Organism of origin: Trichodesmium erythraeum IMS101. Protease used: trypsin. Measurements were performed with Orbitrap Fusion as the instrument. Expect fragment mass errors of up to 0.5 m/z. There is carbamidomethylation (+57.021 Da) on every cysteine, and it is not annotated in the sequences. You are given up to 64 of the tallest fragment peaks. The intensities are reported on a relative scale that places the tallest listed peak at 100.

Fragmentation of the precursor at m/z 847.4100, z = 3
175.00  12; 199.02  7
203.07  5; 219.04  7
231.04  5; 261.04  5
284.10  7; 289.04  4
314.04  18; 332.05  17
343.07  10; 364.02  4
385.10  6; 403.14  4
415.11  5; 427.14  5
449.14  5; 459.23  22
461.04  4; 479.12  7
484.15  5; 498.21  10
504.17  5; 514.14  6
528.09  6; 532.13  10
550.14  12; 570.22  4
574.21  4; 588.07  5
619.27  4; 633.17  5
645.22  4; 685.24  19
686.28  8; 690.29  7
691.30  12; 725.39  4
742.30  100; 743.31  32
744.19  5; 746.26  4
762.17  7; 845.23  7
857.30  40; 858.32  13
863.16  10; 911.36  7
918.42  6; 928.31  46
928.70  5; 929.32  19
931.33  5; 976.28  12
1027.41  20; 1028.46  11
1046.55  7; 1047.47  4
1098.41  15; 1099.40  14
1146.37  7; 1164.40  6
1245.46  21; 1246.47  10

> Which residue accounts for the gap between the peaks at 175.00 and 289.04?
Delta = 114.04; match: asparagine (N) (residue mass 114.04).

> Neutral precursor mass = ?
The m/z less the proton mass (1.00728), all multiplied by 3, is 2539.208 Da.

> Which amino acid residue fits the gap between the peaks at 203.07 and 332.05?
Gap 128.98: glutamate (E), residue mass 129.04.

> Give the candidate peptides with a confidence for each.
1. DSEFATETISTIFAVADGPEGLNR - 0.99

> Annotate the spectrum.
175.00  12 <y(1)>; 199.02  7 <unknown>
203.07  5 <b(2)>; 219.04  7 <unknown>
231.04  5 <unknown>; 261.04  5 <unknown>
284.10  7 <unknown>; 289.04  4 <y(2)>
314.04  18 <b(3)-H2O>; 332.05  17 <b(3)>
343.07  10 <y(6)++>; 364.02  4 <unknown>
385.10  6 <y(3)-NH3>; 403.14  4 <unknown>
415.11  5 <unknown>; 427.14  5 <unknown>
449.14  5 <unknown>; 459.23  22 <y(4)>
461.04  4 <b(4)-H2O>; 479.12  7 <b(4)>
484.15  5 <unknown>; 498.21  10 <unknown>
504.17  5 <unknown>; 514.14  6 <y(10)++>
528.09  6 <unknown>; 532.13  10 <b(5)-H2O>
550.14  12 <b(5)>; 570.22  4 <y(5)-H2O>
574.21  4 <unknown>; 588.07  5 <y(5)>
619.27  4 <unknown>; 633.17  5 <b(6)-H2O>
645.22  4 <unknown>; 685.24  19 <y(6)>
686.28  8 <y(6) iso1>; 690.29  7 <unknown>
691.30  12 <unknown>; 725.39  4 <unknown>
742.30  100 <y(7)>; 743.31  32 <y(7) iso1>
744.19  5 <unknown>; 746.26  4 <unknown>
762.17  7 <b(7)-H2O>; 845.23  7 <unknown>
857.30  40 <y(8)>; 858.32  13 <y(8) iso1>
863.16  10 <b(8)-H2O>; 911.36  7 <y(9)-NH3>
918.42  6 <unknown>; 928.31  46 <y(9)>
928.70  5 <unknown>; 929.32  19 <unknown>
931.33  5 <unknown>; 976.28  12 <b(9)-H2O>
1027.41  20 <y(10)>; 1028.46  11 <y(10) iso1>
1046.55  7 <unknown>; 1047.47  4 <unknown>
1098.41  15 <y(11)>; 1099.40  14 <unknown>
1146.37  7 <unknown>; 1164.40  6 <b(11)-H2O>
1245.46  21 <y(12)>; 1246.47  10 <y(12) iso1>

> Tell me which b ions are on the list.
b2, b3, b4 and b5.

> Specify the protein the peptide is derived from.
glutamate synthase (ferredoxin) (Tery_0466, Q119A1), residues 580 to 603.

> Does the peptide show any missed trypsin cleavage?
None present.

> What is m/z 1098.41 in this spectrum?
The peak at m/z 1098.41 is assigned to y(11), which represents the last 11 residues (AVADGPEGLNR), charge 1+.